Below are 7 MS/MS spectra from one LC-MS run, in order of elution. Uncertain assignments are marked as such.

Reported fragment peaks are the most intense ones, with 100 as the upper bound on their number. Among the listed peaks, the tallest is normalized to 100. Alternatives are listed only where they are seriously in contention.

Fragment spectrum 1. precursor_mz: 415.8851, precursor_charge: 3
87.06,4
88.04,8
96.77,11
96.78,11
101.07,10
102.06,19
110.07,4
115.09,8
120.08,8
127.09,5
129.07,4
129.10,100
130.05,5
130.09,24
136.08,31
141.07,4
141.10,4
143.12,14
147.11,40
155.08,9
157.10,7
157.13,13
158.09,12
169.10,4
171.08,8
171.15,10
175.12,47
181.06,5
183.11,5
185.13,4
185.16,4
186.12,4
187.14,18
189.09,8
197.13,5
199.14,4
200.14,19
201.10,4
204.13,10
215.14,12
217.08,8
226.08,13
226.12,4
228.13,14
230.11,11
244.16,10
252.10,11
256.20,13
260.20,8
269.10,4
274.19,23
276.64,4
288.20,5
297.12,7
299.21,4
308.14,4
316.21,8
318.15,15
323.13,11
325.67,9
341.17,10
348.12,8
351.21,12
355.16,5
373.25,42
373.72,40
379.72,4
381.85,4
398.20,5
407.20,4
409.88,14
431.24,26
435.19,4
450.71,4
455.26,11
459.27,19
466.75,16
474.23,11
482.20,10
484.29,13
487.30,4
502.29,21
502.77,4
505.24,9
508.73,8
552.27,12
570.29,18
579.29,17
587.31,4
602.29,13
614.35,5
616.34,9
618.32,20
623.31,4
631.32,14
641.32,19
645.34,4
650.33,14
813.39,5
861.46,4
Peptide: QNAADDK[+57.0215]SVIK
Confidence: moderate, 70%
Peak labels:
147.11 y1
260.20 y2
316.21 y5(2+)
373.72 y6(2+)
861.46 y7
431.24 y7(2+)
466.75 y8(2+)
129.10 y1-H2O
130.09 y1-NH3
215.14 y4-NH3(2+)
226.08 b2-NH3
297.12 b3-NH3
482.20 b5-H2O
435.19 b8-H2O(2+)
101.07 a1
409.88 parent-H2O(3+)
87.06 Imm-N
88.04 Imm-D

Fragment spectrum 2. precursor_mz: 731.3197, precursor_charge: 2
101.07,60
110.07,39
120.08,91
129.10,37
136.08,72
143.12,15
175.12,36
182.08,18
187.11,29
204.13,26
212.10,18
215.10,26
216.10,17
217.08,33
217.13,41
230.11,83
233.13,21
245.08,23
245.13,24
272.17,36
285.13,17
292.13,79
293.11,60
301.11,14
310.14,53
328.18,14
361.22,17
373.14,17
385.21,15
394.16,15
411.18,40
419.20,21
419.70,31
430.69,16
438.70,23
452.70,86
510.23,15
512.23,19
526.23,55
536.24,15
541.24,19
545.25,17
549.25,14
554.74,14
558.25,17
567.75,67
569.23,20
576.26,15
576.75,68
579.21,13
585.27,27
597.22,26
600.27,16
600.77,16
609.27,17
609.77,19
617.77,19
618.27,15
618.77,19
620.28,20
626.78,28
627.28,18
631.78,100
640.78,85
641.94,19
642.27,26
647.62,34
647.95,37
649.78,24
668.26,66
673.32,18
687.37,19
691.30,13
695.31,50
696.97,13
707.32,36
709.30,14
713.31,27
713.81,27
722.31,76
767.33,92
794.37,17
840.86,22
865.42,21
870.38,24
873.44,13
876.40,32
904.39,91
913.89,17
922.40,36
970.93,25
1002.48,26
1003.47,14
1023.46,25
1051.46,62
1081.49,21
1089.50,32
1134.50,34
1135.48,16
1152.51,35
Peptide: DEQSHAVHFTQY
Confidence: very high, 99%
Monoisotopic mass: 1460.6321 Da | Residues whose order the peaks leave open: D1-E2
Peak labels:
182.08 y1
310.14 y2
411.18 y3
558.25 y4
695.31 y5
794.37 y6
865.42 y7
1002.48 y8
1089.50 y9
245.08 b2
373.14 b3
597.22 b5
668.26 b6
767.33 b7
904.39 b8
452.70 b8(2+)
1051.46 b9
526.23 b9(2+)
1152.51 b10
576.75 b10(2+)
640.78 b11(2+)
292.13 y2-H2O
293.11 y2-NH3
394.16 y3-NH3
600.77 y10-NH3(2+)
579.21 b5-H2O
1134.50 b10-H2O
1135.48 b10-NH3
567.75 b10-H2O(2+)
631.78 b11-H2O(2+)
217.08 a2
569.23 a5
1023.46 a9
722.31 parent-H2O(2+)
212.10 int. TQ-H2O
216.10 int. QS
230.11 int. TQ
285.13 int. HF
101.07 Imm-Q
110.07 Imm-H
120.08 Imm-F
136.08 Imm-Y

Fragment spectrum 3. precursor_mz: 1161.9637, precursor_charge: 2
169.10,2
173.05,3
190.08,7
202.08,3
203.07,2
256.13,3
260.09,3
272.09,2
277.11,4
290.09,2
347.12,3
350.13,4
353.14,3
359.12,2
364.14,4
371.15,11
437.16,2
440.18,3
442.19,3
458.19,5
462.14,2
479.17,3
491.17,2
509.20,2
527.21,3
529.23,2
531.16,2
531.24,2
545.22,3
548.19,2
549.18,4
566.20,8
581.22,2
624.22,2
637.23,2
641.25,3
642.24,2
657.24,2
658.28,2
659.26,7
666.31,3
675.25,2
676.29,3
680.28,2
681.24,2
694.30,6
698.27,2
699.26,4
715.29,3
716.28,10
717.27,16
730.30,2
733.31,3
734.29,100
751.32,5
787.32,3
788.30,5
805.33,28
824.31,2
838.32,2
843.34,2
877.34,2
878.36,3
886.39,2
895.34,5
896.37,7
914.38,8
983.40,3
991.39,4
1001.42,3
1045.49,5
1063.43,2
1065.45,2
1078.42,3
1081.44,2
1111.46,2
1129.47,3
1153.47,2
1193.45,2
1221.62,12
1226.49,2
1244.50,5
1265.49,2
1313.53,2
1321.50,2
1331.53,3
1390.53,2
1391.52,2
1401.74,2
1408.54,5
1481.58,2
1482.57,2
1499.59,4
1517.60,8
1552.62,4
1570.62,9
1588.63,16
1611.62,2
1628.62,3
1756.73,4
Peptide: YADSSGLGYSQDSGEAPASDSSNG picked at isotope +1
Confidence: very high, 99%
Monoisotopic mass: 2320.9204 Da | Residues whose order the peaks leave open: Y1-D3, S5-G6, G14-E15, N23-G24
Peak labels:
190.08 y2
277.11 y3
364.14 y4
479.17 y5
566.20 y6
637.23 y7
734.29 y8
805.33 y9
991.39 y11
1078.42 y12
1193.45 y13
1321.50 y14
1408.54 y15
1628.62 y17
350.13 b3
437.16 b4
581.22 b6
694.30 b7
751.32 b8
914.38 b9
1001.42 b10
1129.47 b11
1244.50 b12
1331.53 b13
1517.60 b15
1588.63 b16
1756.73 b18
173.05 y2-NH3
260.09 y3-NH3
347.12 y4-NH3
462.14 y5-NH3
548.19 y6-H2O
549.18 y6-NH3
716.28 y8-H2O
717.27 y8-NH3
787.32 y9-H2O
788.30 y9-NH3
1390.53 y15-H2O
1391.52 y15-NH3
676.29 b7-H2O
733.31 b8-H2O
896.37 b9-H2O
983.40 b10-H2O
1111.46 b11-H2O
1226.49 b12-H2O
1313.53 b13-H2O
1499.59 b15-H2O
1570.62 b16-H2O
666.31 a7
886.39 a9
169.10 int. AP
202.08 int. SN
203.07 int. DS
256.13 int. PAS
272.09 int. DSS-H2O
290.09 int. DSS
371.15 int. PASD
458.19 int. PASDS
545.22 int. PASDSS

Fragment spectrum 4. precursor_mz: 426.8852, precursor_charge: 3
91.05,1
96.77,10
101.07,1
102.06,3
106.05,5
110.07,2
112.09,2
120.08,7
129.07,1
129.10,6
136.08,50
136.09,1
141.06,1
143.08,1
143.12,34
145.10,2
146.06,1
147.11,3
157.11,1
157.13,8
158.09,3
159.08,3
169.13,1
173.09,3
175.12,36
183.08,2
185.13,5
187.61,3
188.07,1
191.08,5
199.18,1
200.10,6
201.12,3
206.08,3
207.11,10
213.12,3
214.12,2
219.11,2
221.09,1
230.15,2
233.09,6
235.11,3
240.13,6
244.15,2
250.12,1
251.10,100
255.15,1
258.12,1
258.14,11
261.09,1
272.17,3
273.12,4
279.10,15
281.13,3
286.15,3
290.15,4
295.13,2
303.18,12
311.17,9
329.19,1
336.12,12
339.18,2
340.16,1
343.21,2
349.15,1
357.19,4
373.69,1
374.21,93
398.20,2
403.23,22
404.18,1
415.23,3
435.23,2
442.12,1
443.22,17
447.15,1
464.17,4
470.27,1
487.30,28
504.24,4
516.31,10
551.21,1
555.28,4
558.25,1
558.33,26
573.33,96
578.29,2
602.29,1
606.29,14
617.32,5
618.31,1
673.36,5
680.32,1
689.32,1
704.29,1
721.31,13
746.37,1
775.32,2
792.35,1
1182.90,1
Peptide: [+57.0215]-LSANYDAIAQR
Confidence: moderate, 75%
Peak labels:
175.12 y1
303.18 y2
374.21 y3
187.61 y3(2+)
487.30 y4
244.15 y4(2+)
558.33 y5
673.36 y6
258.14 b2
443.22 b4
606.29 b5
721.31 b6
792.35 b7
157.11 y1-H2O
158.09 y1-NH3
286.15 y2-NH3
357.19 y3-NH3
470.27 y4-NH3
240.13 b2-H2O
311.17 b3-H2O
704.29 b6-NH3
775.32 b7-NH3
143.12 a1
230.15 a2
415.23 a4
578.29 a5
141.06 int. SA-H2O
157.13 int. AI-CO
159.08 int. SA
185.13 int. AI
200.10 int. AQ
251.10 int. YD-CO
273.12 int. SAN
279.10 int. YD
349.15 int. ANY
464.17 int. ANYD
101.07 Imm-Q
112.09 Imm-R-NH3
136.08 Imm-Y

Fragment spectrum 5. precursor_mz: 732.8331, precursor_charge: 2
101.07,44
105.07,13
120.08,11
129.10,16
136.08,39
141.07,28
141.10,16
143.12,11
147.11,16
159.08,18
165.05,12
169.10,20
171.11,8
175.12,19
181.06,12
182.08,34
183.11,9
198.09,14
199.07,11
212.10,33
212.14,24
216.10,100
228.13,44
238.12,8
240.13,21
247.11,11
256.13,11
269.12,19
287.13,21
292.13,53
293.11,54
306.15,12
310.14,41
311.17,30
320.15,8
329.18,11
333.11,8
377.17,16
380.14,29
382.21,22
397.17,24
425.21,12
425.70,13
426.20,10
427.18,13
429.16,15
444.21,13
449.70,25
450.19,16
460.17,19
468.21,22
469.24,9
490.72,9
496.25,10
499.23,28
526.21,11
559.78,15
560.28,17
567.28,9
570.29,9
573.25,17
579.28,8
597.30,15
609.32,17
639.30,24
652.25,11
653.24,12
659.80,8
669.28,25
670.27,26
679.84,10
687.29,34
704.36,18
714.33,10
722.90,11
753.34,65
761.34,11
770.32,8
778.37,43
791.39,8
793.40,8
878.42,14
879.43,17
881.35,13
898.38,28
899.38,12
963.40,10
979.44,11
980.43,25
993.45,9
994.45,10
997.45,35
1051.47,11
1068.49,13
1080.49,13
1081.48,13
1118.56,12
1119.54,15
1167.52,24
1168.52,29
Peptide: LNTDENPNVASQY
Confidence: very high, 99%
Monoisotopic mass: 1463.6529 Da | Residues whose order the peaks leave open: L1-N2, P7-N8
Peak labels:
182.08 y1
310.14 y2
397.17 y3
468.21 y4
567.28 y5
778.37 y7
228.13 b2
329.18 b3
444.21 b4
573.25 b5
687.29 b6
898.38 b8
997.45 b9
1068.49 b10
292.13 y2-H2O
293.11 y2-NH3
380.14 y3-NH3
450.19 y4-H2O
761.34 y7-NH3
311.17 b3-H2O
426.20 b4-H2O
427.18 b4-NH3
669.28 b6-H2O
670.27 b6-NH3
881.35 b8-NH3
979.44 b9-H2O
980.43 b9-NH3
1051.47 b10-NH3
269.12 int. ASQ-H2O
287.13 int. ASQ
382.21 int. PNVA
425.21 int. NPNV
460.17 int. NTDE
469.24 int. PNVAS
597.30 int. PNVASQ
101.07 Imm-Q
136.08 Imm-Y

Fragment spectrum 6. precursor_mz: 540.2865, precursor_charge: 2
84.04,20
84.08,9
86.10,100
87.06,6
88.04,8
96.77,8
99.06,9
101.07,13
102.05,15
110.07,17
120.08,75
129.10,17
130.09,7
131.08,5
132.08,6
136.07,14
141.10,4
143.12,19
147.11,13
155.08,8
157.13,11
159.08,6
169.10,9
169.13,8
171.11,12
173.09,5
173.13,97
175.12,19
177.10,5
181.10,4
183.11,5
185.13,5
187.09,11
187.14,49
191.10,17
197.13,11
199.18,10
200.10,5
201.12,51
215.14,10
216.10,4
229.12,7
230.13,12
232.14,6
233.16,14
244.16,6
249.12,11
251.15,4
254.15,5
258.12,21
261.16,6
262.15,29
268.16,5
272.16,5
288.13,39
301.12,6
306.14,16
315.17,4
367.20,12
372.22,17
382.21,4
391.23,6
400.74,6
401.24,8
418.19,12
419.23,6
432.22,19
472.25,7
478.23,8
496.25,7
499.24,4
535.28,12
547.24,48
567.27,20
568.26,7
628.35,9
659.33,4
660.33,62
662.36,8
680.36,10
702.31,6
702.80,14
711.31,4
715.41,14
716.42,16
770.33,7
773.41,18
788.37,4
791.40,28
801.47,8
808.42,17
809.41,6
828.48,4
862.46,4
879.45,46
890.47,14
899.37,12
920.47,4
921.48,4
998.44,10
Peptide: TVAGAIAE[+57.0215]YK
Confidence: very low, 30%
Peak labels:
147.11 y1
567.27 y4
680.36 y5
808.42 y7
879.45 y8
201.12 b2
272.16 b3
129.10 y1-H2O
130.09 y1-NH3
478.23 y3-H2O
662.36 y5-H2O
367.20 y6-H2O(2+)
791.40 y7-NH3
183.11 b2-H2O
254.15 b3-H2O
382.21 b5-H2O
173.13 a2
244.16 a3
200.10 int. AGA
84.08 Imm-K-NH3
86.10 Imm-L/I
136.07 Imm-Y

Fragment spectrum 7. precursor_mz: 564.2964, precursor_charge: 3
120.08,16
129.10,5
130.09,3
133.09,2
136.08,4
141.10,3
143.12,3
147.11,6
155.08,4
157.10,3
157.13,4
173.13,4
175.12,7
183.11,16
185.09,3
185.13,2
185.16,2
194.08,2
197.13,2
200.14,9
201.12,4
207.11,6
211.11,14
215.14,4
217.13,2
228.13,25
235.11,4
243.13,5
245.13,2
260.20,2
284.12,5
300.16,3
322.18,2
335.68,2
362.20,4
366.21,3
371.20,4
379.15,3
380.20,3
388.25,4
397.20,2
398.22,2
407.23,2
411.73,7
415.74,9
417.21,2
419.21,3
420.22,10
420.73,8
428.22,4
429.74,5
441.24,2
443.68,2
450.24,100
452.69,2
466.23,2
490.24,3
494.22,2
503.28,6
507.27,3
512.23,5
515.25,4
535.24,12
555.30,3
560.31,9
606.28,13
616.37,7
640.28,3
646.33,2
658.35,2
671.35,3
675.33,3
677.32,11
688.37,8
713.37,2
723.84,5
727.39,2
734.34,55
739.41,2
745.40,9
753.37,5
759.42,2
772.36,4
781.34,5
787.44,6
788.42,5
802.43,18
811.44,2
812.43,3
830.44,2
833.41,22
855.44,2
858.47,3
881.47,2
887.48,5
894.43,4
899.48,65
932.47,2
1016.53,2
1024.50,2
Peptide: M[+15.9949]KSVIT[-18.0106]TVVGAADSASR
Confidence: very low, 35%
Competing matches: M[+15.9949]KSVITT[-18.0106]VVGAADSASR, very low, 25%; M[+15.9949]KS[-18.0106]VITTVVGAADSASR, very low, 25%
Too few site-determining ions to place the modification firmly.
Peak labels (best match):
175.12 y1
420.22 y4
535.24 y5
606.28 y6
677.32 y7
734.34 y8
833.41 y9
417.21 y9(2+)
932.47 y10
658.35 b6
380.20 b7(2+)
858.47 b8
429.74 b8(2+)
371.20 b7-H2O(2+)
420.73 b8-H2O(2+)
228.13 int. VGA

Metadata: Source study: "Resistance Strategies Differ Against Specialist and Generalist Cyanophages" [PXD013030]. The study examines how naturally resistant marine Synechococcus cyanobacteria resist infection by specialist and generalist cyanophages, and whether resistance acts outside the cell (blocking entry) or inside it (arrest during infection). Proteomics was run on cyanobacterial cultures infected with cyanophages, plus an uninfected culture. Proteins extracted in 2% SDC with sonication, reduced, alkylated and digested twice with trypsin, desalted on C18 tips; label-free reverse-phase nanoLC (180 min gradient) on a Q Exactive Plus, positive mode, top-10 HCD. Sample conditions: organism: Synechococcus; treatment: cyanophage infection. For digestion, trypsin was used. Acquired with HCD fragmentation.